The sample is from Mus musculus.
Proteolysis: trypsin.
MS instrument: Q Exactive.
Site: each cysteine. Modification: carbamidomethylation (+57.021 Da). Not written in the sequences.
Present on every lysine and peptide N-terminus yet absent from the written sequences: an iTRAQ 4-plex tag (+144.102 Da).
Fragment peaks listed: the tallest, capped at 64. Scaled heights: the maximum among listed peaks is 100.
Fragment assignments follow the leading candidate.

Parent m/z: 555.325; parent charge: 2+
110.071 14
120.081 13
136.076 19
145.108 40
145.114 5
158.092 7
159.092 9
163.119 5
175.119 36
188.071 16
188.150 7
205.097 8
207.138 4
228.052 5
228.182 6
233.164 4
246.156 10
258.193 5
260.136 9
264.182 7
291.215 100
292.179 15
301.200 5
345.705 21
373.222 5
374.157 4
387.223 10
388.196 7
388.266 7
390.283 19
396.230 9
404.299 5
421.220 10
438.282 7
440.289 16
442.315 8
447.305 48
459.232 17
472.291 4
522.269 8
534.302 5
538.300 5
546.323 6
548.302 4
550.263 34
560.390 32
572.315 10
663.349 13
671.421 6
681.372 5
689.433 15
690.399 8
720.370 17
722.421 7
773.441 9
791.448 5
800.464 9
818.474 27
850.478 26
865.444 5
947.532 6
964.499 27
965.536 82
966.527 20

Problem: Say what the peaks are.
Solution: 291.22 y1 | 390.28 y2 | 447.31 y3 | 560.39 y4 | 689.43 y5 | 818.47 y6 | 292.18 b1 | 421.22 b2 | 550.26 b3 | 663.35 b4 | 720.37 b5 | 671.42 y5-H2O | 800.46 y6-H2O | 264.18 a1 | 522.27 a3 | 546.32 prec-H2O++ | 120.08 imm F | 145.11 tag ion

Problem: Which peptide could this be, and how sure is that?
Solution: FEELGVK
Match probability: 0.99
Next best: n/a

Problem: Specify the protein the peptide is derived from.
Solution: Lactoylglutathione lyase (Glo1, Q9CPU0), residues 142 to 148.

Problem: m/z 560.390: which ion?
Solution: m/z 560.390 is due to y4, that is, the last 4 residues (LGVK), charge 1+.

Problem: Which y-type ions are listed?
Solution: y1, y2, y3, y4, y5 and y6.